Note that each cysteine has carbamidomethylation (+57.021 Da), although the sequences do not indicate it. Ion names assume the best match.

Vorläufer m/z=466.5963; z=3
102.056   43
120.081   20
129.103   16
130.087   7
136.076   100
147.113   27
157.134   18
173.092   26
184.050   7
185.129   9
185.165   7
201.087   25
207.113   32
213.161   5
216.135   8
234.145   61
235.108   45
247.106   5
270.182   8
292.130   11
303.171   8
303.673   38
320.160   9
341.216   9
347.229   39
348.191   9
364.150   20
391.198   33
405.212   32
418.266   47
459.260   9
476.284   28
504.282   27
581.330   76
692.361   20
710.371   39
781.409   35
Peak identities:
ion	m/z
y1	147.113
y2	234.145
y3	347.229
y4	418.266
y5	581.330
y6	710.371
y7	781.409
b2	235.108
b3	348.191
b5	504.282
y1-H2O	129.103
y1-NH3	130.087
y2-H2O	216.135
y6-H2O	692.361
a2	207.113
a5	476.284
AI-CO internal	157.134
AE-CO internal	173.092
AI internal	185.129
IV-CO internal	185.165
AE internal	201.087
IV internal	213.161
IVG internal	270.182
AIVG internal	341.216
AEY internal	364.150
immonium E	102.056
immonium Y	136.076
Leading candidate: YAIVGIAEYALSK
Confidence in the match: 0.99
Alternatives: n/a
Modified residues: none
Chemical formula: C66H104N14O19
Calculated mass: 1396.7602 Da
Backbone bonds with an ion: 10 of 12
Neutral mass: 1396.767 Da

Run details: Origin (species): Burkholderia sp. H5.7(2011). Recorded for this sample: strain: SRS-46; genome: SAMN08567954; material: cells; treatment: untreated (no uranium); dose: 0 µM uranium; time: 1 day; medium: 4 M medium with 0.04% yeast extract. The peptides result from digestion with trypsin. The experiment used Q Exactive as its mass spectrometer.